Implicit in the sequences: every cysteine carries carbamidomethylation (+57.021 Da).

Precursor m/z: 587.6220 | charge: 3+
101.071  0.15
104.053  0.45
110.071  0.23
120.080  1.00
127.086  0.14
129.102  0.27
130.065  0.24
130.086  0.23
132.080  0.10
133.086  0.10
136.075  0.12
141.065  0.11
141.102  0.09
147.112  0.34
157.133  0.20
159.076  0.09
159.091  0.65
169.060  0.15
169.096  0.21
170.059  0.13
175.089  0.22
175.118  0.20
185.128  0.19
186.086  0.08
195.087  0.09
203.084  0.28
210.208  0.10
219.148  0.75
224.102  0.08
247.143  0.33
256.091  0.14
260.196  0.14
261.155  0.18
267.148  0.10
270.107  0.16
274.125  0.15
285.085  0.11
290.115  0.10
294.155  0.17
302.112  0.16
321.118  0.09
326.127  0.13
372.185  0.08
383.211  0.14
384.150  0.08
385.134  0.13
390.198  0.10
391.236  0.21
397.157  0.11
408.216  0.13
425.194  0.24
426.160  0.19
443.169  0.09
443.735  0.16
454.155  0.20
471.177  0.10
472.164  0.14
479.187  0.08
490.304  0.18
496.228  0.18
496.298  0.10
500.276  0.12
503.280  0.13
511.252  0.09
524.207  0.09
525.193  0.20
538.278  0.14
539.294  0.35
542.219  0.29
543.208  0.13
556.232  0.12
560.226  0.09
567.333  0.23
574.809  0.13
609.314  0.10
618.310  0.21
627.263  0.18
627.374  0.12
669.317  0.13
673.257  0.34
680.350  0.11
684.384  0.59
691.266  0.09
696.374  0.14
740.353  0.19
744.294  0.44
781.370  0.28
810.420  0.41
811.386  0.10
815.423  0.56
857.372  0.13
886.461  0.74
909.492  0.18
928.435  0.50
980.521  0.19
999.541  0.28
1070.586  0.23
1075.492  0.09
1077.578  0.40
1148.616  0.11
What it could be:
1) QGTDSAMALAMGHVMLK	confident
Calculated mass: 1759.8419 Da
Precursor error: +1.3 ppm
Share of listed intensity explained: 40%
Cleavages seen: 12 of 16
Observed mass: 1759.844 Da
Marked peaks: 101.071 is a1, 104.053 is imm(M), 110.071 is imm(H), 129.102 is y1-H2O, 130.086 is y1-NH3, 147.112 is y1, 169.060 is b2-NH3, 186.086 is b2, 260.196 is y2, 270.107 is b3-NH3, 290.115 is internal SAM, 294.155 is internal GHV, 326.127 is internal MGH, 384.150 is b4-H2O, 385.134 is b4-NH3, 391.236 is y3, 408.216 is y7^2, 425.194 is internal MGHV, 443.735 is y8^2, 471.177 is b5-H2O, 472.164 is b5-NH3, 490.304 is y4, 500.276 is y9^2, 542.219 is b6-H2O, 543.208 is b6-NH3, 560.226 is b6, 673.257 is b7-H2O, 680.350 is y13^2, 684.384 is y6, 691.266 is b7, 744.294 is b8-H2O, 815.423 is y7, 857.372 is b9-H2O, 886.461 is y8, 999.541 is y9, 1070.586 is y10
Further peaks fit a co-eluting peptide: VFFYDIENK/2 at m/z 587.79, with 247.143 is b2, 261.155 is y2, 390.198 is y3, 503.280 is y4, 618.310 is y5, 781.370 is y6, 928.435 is y7

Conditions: Protease: trypsin. Instrument of acquisition: Q Exactive HF-X.